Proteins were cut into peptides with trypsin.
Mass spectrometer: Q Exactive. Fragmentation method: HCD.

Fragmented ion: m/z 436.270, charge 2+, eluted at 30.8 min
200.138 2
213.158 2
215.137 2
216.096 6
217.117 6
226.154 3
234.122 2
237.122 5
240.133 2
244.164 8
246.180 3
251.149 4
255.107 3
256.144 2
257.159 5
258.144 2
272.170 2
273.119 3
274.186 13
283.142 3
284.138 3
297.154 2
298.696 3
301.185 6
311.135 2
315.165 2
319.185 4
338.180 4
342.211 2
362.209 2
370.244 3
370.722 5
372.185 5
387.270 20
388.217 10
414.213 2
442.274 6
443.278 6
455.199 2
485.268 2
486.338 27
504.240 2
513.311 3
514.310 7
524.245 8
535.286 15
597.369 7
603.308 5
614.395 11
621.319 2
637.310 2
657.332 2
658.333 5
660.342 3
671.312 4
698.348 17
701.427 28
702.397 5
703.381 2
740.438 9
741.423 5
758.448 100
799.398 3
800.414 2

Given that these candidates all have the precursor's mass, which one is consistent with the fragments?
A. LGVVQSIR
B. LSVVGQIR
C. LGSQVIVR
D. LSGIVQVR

C: LGSQVIVR. A count of matched b and y ions gives 2 for A, 1 for B, 8 for C and 4 for D.

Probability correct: 0.99
Assignments:
y7	758.448
y6	701.427
y4	486.338
y3	387.270
y2	274.186
y5	614.395
y7-H2O	740.438
y5-NH3	597.369
internal SQ	216.096
y2-NH3	257.159
y7-NH3	741.423
y7-H2O^2	370.722
internal GSQV	372.185
internal GSQ-H2O	255.107
internal GSQ	273.119
y3-NH3	370.244
b5	485.268
internal SQV	315.165
internal VI	213.158
b3	258.144
y6-H2O^2	342.211
internal SQV-H2O	297.154
b3-H2O	240.133